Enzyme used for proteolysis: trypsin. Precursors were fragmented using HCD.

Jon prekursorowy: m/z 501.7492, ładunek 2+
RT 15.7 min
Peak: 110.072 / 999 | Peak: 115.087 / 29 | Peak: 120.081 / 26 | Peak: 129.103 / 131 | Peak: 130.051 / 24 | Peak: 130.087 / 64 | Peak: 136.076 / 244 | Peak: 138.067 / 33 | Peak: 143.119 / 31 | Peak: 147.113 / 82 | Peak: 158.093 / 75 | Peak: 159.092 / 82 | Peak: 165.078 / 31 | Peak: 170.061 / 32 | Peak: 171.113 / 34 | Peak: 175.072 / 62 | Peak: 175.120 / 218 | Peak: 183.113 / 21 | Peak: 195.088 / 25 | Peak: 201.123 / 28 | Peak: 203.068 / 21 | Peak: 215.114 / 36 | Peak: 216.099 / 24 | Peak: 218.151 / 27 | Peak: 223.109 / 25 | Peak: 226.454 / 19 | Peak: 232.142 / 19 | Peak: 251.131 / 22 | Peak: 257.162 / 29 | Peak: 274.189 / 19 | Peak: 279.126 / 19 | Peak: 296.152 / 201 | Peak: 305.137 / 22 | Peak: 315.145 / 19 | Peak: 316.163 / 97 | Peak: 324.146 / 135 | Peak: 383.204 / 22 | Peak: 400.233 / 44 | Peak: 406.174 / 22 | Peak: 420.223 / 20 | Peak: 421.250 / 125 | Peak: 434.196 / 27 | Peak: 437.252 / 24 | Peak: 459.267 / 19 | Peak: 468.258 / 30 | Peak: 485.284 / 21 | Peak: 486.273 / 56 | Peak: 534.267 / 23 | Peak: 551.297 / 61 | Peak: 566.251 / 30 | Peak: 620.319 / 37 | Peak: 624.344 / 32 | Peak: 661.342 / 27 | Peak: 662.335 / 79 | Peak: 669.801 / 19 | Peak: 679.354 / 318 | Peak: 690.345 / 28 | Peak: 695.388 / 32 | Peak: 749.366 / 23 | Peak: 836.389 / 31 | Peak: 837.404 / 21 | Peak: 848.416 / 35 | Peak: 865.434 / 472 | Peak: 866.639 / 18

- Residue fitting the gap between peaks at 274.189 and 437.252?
  Spacing 163.063 -> tyrosine (Y), residue mass 163.063.

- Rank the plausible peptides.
  HWQNYVR (99%)

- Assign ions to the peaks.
  110.072 [H immonium]; 136.076 [Y immonium]; 158.093 [y1-NH3]; 159.092 [W immonium]; 175.120 [y1]; 257.162 [y2-NH3]; 274.189 [y2]; 296.152 [a2]; 315.145 [int WQ]; 324.146 [b2]; 406.174 [int QNY]; 420.223 [y3-NH3]; 434.196 [b3-H2O]; 437.252 [y3]; 534.267 [y4-NH3]; 551.297 [y4]; 566.251 [b4]; 662.335 [y5-NH3]; 679.354 [y5]; 848.416 [y6-NH3]; 865.434 [y6]